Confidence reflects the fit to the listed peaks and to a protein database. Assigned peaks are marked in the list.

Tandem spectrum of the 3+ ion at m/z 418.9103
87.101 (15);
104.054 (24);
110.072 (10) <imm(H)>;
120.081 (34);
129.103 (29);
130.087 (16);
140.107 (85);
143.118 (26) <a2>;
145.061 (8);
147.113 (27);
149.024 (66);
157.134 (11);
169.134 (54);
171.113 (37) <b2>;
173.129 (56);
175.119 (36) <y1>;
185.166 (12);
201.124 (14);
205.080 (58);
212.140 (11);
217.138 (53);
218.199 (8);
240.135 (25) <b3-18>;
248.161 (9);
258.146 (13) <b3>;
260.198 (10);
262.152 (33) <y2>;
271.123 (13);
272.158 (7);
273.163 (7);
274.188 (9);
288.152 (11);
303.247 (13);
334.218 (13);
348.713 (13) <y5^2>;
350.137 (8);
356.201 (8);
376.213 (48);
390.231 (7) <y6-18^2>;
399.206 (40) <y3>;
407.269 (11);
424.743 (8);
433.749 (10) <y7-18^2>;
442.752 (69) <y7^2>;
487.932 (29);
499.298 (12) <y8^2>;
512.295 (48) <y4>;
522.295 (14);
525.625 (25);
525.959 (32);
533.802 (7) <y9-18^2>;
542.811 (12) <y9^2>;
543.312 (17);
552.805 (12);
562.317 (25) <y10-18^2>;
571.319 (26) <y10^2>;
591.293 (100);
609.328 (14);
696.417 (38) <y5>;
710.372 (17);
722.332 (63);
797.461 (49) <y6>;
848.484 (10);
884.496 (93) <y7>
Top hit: LGSLSTK[+56.0262]LHSR, 90%
PTMs: propionylation on K7
Theoretical neutral mass: 1253.7092 Da
Share of listed intensity explained: 37%
Bond coverage: 10 of 10
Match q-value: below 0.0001
Protein: Perilipin-2 (PLIN2, Q99541)
Residues: 220-230
Observed mass: 1253.709 Da
Order not shown by the fragments: none

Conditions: Biological source: Homo sapiens. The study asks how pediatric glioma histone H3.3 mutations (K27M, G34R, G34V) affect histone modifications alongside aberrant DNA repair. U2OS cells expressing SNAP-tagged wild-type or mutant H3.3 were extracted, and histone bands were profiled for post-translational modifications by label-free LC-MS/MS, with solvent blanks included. Recorded for this sample: strain: U2OS; material: cells (histone gel bands from total extract). Proteins were subjected to digestion with trypsin. MS/MS on Q Exactive HF, fragmentation by HCD.